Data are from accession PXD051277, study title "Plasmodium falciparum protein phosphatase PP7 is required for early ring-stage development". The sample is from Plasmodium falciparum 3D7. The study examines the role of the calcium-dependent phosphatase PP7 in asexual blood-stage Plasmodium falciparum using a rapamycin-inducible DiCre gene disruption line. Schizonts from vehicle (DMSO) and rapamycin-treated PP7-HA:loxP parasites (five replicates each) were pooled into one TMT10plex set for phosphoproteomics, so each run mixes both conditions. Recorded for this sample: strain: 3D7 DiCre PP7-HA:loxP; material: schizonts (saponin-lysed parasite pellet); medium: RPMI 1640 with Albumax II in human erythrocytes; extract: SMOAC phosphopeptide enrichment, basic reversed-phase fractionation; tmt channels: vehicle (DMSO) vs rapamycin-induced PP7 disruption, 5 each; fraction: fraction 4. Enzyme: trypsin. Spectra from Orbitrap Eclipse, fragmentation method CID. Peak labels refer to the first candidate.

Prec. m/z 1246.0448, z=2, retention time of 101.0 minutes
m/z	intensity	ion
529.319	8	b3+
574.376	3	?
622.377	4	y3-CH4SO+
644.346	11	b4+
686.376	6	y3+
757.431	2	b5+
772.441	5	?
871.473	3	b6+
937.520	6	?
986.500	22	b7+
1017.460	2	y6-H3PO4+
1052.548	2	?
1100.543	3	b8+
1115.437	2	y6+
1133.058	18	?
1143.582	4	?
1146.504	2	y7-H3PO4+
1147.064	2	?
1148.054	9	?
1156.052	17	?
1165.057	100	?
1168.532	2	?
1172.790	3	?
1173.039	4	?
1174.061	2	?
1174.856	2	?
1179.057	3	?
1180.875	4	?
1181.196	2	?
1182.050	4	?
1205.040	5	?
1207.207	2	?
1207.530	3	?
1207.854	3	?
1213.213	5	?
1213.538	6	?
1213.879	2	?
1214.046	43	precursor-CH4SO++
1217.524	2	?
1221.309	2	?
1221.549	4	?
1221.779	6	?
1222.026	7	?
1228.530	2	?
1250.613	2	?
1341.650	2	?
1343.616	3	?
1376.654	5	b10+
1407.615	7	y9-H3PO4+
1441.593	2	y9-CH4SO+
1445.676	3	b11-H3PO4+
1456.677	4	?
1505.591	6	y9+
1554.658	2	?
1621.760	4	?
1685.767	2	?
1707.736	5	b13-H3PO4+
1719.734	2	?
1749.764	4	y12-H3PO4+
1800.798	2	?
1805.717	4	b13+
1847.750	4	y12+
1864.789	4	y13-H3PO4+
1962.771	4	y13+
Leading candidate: [+229.1629]-AIDDLNDNFES[+79.9663]M[+15.9949]DM[+15.9949]YK[+229.1629], probability 0.99
Modified residues: a TMT 6/10/11-plex tag on the N-terminus, phosphorylation on S11, oxidation on M12, oxidation on M14 and a TMT 6/10/11-plex tag on K16
Chemical formula: C97[13C]8H162N21[15N]2O40PS2
Explained intensity: 37%
Bond coverage: 8 of 15
Taxon: Plasmodium falciparum
Residues the ladder does not order: A1-D3, F9-E10, S11-D13, M14-K16